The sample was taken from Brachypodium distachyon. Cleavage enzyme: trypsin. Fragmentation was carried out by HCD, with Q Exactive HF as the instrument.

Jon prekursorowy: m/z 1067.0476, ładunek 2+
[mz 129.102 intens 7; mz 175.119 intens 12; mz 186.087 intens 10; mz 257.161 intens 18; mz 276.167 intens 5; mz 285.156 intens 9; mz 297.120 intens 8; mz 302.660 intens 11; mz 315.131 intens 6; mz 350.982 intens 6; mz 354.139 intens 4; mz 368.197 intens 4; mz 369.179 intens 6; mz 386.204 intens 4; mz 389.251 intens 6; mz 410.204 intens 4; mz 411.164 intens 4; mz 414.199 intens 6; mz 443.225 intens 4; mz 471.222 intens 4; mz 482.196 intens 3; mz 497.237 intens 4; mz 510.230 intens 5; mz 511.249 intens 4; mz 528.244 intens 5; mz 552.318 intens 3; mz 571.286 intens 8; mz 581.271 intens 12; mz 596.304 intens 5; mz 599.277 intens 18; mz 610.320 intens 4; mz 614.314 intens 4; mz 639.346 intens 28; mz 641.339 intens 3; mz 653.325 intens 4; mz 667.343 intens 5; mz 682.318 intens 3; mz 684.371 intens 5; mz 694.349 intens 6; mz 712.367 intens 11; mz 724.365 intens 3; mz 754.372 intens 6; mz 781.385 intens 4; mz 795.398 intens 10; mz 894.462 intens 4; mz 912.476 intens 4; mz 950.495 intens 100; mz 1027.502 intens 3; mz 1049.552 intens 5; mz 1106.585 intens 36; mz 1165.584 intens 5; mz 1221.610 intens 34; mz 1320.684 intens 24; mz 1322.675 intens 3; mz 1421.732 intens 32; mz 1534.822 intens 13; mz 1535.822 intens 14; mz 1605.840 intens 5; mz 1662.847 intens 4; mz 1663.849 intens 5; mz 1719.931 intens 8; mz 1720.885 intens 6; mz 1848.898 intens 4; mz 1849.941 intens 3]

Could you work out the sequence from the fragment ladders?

For the precursor at m/z 1067.0476 in charge state 2+, the neutral mass is 2132.081 Da.

y series, C-terminal end first, starting from the mass of water plus a proton (19.018):
y1 175.119: +156.101 = R
y2 276.167: +101.048 = T
y3 389.251: +113.084 = L/I
y4 552.318: +163.067 = Y
y5 639.346: +87.028 = S
y6 754.372: +115.026 = D
y8 950.495: +196.123 = possibly P + V
y9 1049.552: +99.057 = V
y10 1106.585: +57.033 = G
y11 1221.610: +115.025 = D
y12 1320.684: +99.074 = V
y13 1421.732: +101.048 = T
y14 1534.822: +113.090 = L/I
y15 1605.840: +71.018 = A
y16 1662.847: +57.007 = G
MH+ exceeds the last y ion by 470.24, corresponding to a gap, left open

b ladder, starting at 1.007 for a proton, read from the N-terminus:
b ion 186.087: +185.080 = possibly A + N, or G + Q
b ion 285.156: +99.069 = V
b ion 414.199: +129.043 = E
b ion 471.222: +57.023 = G
b ion 528.244: +57.022 = G
b ion 599.277: +71.033 = A
b ion 712.367: +113.090 = L/I
b ion 912.476: +200.109 = possibly L/I + S, or T + V
b ion 1027.502: +115.026 = D

The steps fix {185.080}VEGGALTVDGV{196.123}DSYLTR, where a mass stands for residues that they leave open. L stands for leucine or isoleucine, which have the same mass.

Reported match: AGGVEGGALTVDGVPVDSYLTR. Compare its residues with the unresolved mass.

AGG weighs 185.080, for the gap of 185.080.
PV weighs 196.121, for the gap of 196.123.
The peptide's calculated mass is 2132.075 Da.

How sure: confident
Peak assignments:
- 175.12: y(1)
- 276.17: y(2)
- 389.25: y(3)
- 552.32: y(4)
- 639.35: y(5)
- 754.37: y(6)
- 950.50: y(8)
- 1049.55: y(9)
- 1106.59: y(10)
- 1221.61: y(11)
- 1320.68: y(12)
- 1421.73: y(13)
- 1534.82: y(14)
- 1605.84: y(15)
- 1662.85: y(16)
- 186.09: b(3)
- 285.16: b(4)
- 414.20: b(5)
- 471.22: b(6)
- 528.24: b(7)
- 599.28: b(8)
- 712.37: b(9)
- 912.48: b(11)
- 1027.50: b(12)
- 510.23: b(7)-H2O
- 581.27: b(8)-H2O
- 694.35: b(9)-H2O
- 795.40: b(10)-H2O
- 894.46: b(11)-H2O
- 1165.58: b(14)-H2O
- 257.16: a(4)
- 386.20: a(5)
- 443.23: a(6)
- 571.29: a(8)
- 684.37: a(9)
- 315.13: internal-EGGA
- 369.18: internal-DGVP
- 1535.82: y(14) isotope
- 1663.85: y(16) isotope